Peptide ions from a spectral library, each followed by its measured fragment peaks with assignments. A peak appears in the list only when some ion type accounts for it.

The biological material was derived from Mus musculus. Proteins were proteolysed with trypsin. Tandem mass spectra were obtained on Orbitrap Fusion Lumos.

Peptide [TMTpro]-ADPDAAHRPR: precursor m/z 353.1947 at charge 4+
110.071 100 imm. H
112.087 14 imm. R-NH3
157.108 8 y1-H2O
158.092 19 y1-NH3
159.076 21 internal DA-CO
175.118 71 y1
181.108 8 internal AH-CO
185.092 12 internal DP-CO
187.071 12 internal DA
209.103 11 internal AH
213.086 19 internal DP
254.161 10 y2-H2O
255.145 13 y2-NH3
272.171 56 y2
284.124 9 internal PDA
305.214 98 whole tag
348.256 42 a1
376.251 91 b1
411.246 24 y3-NH3
428.272 6 y3
491.278 51 b2
548.304 69 y4-NH3
565.330 29 y4
619.342 37 y5-NH3
636.367 22 y5
690.378 24 y6-NH3
707.405 75 y6
805.405 26 y7-NH3
822.431 45 y7
919.483 14 y8
Estimated confidence: 0.99